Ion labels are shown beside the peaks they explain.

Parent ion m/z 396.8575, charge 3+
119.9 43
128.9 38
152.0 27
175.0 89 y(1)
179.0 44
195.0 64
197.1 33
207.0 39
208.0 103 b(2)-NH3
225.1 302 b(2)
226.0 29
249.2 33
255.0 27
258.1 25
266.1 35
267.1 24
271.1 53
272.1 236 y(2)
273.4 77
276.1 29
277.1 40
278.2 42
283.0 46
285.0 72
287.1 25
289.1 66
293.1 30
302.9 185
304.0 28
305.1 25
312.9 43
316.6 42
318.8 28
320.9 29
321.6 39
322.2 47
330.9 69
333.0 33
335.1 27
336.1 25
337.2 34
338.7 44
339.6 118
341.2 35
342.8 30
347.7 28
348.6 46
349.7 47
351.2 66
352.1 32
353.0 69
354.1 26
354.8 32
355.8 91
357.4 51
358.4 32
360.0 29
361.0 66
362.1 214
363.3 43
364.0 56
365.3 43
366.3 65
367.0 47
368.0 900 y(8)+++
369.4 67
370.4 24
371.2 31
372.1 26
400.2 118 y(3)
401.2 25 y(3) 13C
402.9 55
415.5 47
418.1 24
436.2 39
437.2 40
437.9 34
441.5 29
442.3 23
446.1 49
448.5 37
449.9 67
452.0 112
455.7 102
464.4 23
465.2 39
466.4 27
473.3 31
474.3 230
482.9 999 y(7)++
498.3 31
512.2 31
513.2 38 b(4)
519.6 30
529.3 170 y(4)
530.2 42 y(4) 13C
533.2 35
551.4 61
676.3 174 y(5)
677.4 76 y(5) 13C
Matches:
1) SHC[Carbamidomethyl]KFEQPR [0.99]
Chemical formula: C50H77N17O15S
Intensity explained: 44%
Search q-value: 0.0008
Measured neutral mass: 1187.551 Da
Order not shown by the fragments: C3-K4

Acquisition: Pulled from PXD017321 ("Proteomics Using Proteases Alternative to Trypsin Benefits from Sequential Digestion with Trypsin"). Source species: Schizosaccharomyces pombe OY26. The sample: strain: oy26; material: whole cell lysate; extract: in-gel digest with AspN. The protease here was Asp-N. The fragmentation method was CID, and the measurements were made on LTQ Orbitrap Elite. Fragment m/z values are accurate only to about 0.5.